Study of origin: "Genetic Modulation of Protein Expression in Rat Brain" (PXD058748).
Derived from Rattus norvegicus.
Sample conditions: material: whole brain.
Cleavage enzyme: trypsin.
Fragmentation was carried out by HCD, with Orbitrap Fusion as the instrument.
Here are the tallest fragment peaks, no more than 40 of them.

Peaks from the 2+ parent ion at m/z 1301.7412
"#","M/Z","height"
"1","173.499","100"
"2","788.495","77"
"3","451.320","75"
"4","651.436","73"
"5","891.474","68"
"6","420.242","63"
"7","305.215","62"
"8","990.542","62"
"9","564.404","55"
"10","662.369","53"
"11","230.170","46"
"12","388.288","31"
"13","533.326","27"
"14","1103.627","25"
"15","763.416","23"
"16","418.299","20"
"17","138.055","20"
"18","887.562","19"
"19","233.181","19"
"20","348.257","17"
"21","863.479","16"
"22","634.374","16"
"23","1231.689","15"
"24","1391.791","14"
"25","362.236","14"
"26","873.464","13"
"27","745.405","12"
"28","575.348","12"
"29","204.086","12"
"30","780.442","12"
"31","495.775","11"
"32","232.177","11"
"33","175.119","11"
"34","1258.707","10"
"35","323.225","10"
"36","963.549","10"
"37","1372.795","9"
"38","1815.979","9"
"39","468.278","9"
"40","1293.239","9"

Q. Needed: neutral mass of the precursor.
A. 2601.468 Da. Working: subtract the proton mass 1.00728 from the m/z, then multiply by 2.

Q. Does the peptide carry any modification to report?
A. Yes. Modification entry: a TMTpro tag on the N-terminus and a TMTpro tag on K17.

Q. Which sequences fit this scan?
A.
#1 [+304.2071]-DLETQVIQLNEQVHSLK[+304.2071] | secure, 99%

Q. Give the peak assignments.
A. y1 (451.320), y2 (564.404), y3 (651.436), y4 (788.495), y5 (887.562), y8 (1258.707), b1 (420.242), b2 (533.326), b3 (662.369), b4 (763.416), b5 (891.474), b6 (990.542), b7 (1103.627), b8 (1231.689), b4-H2O (745.405), b5-H2O (873.464), a3 (634.374), a5 (863.479), tag ion (305.215)

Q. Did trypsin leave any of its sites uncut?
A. No, none.